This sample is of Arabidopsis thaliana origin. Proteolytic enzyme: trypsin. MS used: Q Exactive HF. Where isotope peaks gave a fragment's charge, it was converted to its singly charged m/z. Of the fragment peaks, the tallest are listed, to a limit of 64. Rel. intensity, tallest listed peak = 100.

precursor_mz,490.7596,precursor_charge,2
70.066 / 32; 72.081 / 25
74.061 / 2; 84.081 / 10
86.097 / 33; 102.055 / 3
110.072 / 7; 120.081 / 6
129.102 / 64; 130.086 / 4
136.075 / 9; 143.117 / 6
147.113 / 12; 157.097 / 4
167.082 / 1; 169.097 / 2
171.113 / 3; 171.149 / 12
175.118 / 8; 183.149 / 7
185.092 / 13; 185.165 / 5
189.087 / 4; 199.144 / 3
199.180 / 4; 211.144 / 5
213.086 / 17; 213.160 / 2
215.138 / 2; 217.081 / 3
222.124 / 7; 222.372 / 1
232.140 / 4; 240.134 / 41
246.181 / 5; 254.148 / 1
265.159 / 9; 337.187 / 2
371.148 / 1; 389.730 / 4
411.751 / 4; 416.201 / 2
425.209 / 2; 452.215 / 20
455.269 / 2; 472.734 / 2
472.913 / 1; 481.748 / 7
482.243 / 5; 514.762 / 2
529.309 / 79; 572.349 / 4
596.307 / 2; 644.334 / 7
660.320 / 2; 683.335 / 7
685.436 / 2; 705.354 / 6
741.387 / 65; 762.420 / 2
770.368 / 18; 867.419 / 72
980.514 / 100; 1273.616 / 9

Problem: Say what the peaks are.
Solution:
mz,ion
175.118,y1
232.140,y2
529.309,y5
265.159,y5^2
644.334,y6
741.387,y7
240.134,b2
337.187,b3
452.215,b4
222.124,b2-18
482.243,p-17^2
980.514,p
70.066,imm P
84.081,imm K-17
86.097,imm L/I

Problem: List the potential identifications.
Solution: (-17.03)-QKPDPSLGR, 0.99

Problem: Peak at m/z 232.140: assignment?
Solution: At m/z 232.140 the ion is y2, which denotes the last 2 residues (GR), charge 1+.

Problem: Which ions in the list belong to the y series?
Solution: y1, y2, y5, y6 and y7.

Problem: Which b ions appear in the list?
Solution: b2, b3 and b4.